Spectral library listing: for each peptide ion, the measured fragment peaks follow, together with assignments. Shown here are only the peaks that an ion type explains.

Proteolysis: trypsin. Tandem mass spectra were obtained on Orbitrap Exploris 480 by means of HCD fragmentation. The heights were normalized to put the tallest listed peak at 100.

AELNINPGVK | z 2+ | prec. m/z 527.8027
102.055 21 immonium E
127.087 3 int(PG-28)
129.103 20 y1-18
130.087 7 y1-17
147.114 14 y1
155.082 19 int(PG)
173.093 82 a2
200.141 10 int(LN-28)
201.088 97 b2
228.135 28 int(LN)
246.182 5 y2
254.152 7 int(PGV)
303.206 6 y3
314.174 8 b3
400.258 82 y4
419.247 5 y8-17(2+)
427.763 4 y8(2+)
428.212 5 b4
455.264 5 int(LNIN)
497.277 9 y5-17
514.301 50 y5
524.271 3 b5-17
627.386 52 y6
724.410 11 y7-17
741.428 100 y7
752.398 9 b7
837.487 7 y8-17
854.513 92 y8
965.553 6 y9-18
966.533 5 y9-17
Confidence in the match: 0.99

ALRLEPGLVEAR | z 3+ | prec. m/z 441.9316
102.056 17 immonium E
155.083 8 int(PG)
157.135 14 a2
175.120 42 y1
185.130 7 b2
185.167 12 int(LV-28)
213.162 7 int(LV)
237.637 7 y4(2+)
246.157 52 y2
268.166 9 int(PGL)
371.219 23 y7(2+)
375.200 68 y3
425.761 12 b8(2+)
474.269 98 y4
555.362 20 a5
570.334 10 y10(2+)
583.358 69 b5
587.359 23 y5
644.378 40 y6
709.444 9 a7
719.425 10 b7-18
737.437 100 b7
741.428 19 y7
822.520 19 a8
850.515 40 b8
Confidence in the match: 0.99

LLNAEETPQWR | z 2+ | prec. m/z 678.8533
102.056 6 immonium E
158.093 18 y1-17
175.120 26 y1
186.089 24 int(NA)
199.181 76 a2
201.089 4 int(AE)
226.120 4 int(PQ)
227.176 35 b2
228.135 13 int(LN)
299.175 8 int(LNA)
315.132 11 int(NAE)
341.220 29 b3
361.202 7 y2
412.258 9 b4
428.216 5 int(LNAE)
444.175 4 int(NAEE)
541.304 6 b5
569.287 7 y4-17
586.312 69 y4
687.360 48 y5
798.398 6 y6-18
816.404 78 y6
851.420 4 b8-17
927.431 11 y7-18
945.447 89 y7
998.483 4 y8-18
1016.484 59 y8
1113.506 16 y9-17
1130.528 100 y9
1243.614 6 y10
Confidence in the match: 0.99

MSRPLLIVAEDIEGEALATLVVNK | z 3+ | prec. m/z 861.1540
147.114 19 y1
201.089 14 int(AE)
261.159 39 y2
316.116 33 int(AED)
360.228 47 y3
406.250 16 b7(2+)
455.781 19 b8(2+)
456.290 18 y9-17(2+)
459.296 36 y4
491.303 39 b9(2+)
613.335 40 b11(2+)
673.432 46 y6
698.402 22 b6
744.465 55 y7
811.487 83 b7
857.552 23 y8
910.560 50 b8
928.584 17 y9
981.588 20 b9
1110.618 19 b10
1114.650 59 y11
1225.671 100 b11
1243.704 32 y12
1338.735 27 b12
Confidence in the match: 0.99